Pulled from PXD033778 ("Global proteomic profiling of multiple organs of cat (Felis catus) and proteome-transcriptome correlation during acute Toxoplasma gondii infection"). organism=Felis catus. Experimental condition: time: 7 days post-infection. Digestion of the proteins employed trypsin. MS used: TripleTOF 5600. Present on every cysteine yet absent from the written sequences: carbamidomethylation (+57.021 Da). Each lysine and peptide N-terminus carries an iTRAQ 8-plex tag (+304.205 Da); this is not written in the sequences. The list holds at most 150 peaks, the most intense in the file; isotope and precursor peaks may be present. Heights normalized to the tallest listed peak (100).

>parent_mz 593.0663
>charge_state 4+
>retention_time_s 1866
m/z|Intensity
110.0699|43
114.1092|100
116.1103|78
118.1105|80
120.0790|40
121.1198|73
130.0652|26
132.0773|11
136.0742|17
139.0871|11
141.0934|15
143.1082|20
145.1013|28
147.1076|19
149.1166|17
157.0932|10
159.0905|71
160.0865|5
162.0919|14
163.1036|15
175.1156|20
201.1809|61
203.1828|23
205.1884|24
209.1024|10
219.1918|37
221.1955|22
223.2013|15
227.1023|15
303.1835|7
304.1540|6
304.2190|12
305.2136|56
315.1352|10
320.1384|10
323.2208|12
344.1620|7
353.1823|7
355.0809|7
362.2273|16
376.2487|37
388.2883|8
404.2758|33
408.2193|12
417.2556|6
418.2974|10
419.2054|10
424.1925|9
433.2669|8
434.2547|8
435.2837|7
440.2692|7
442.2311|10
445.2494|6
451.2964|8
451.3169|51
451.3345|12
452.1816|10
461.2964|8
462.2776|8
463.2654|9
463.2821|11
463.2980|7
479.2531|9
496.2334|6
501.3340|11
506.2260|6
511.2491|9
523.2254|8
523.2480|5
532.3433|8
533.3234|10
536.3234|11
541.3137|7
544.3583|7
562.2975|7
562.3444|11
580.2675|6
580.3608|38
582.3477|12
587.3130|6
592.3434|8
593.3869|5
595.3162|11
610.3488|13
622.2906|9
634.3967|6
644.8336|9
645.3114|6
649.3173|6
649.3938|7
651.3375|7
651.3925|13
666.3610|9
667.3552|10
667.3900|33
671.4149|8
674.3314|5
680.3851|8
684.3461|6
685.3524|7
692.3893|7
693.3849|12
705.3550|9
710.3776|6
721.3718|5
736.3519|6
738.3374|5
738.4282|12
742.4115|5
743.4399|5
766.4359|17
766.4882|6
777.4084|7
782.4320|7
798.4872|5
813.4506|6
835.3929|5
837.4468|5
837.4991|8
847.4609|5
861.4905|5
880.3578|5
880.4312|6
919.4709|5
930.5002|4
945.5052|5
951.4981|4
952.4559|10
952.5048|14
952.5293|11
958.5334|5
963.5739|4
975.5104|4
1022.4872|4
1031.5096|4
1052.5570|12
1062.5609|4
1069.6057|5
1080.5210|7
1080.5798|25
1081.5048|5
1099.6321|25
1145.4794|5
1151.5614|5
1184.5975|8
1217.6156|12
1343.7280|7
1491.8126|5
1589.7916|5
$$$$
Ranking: {"ASFGVADQHAVDTWEK": "99%"}
PTMs: only the fixed ones
Elemental formula: C92[13C]14H161N27[15N]2O32
Calculated monoisotopic mass: 2368.2273 Da
Error: +3.7 ppm
Explained intensity: 37%
Backbone bonds with an ion: 11 of 15
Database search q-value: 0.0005
Precursor neutral mass: 2368.236 Da
Stretches of unproven order: G4-V5, A6-D7, V11-D12, T13-W14
Peak annotations: 451.3169 [y1 +K] | 580.3608 [y2 +E] | 434.2547 [y4++ +TW] | 587.3130 [y13+++] | 376.2487 [b1 +A] | 463.2821 [b2 +S] | 610.3488 [b3 +F] | 766.4359 [b5 +GV] | 952.5048 [b7 +AD] | 1080.5798 [b8 +Q] | 1217.6156 [b9 +H] | 644.8336 [b10++ +A] | 562.3444 [y2-H2O] | 1062.5609 [b8-H2O] | 685.3524 [b11-H2O++] | 435.2837 [a2] | 582.3477 [a3] | 110.0699 [Imm-H] | 159.0905 [Imm-W] | 305.2136 [tag ion] | 114.1092 [reporter ion] | 116.1103 [reporter ion] | 118.1105 [reporter ion] | 121.1198 [reporter ion]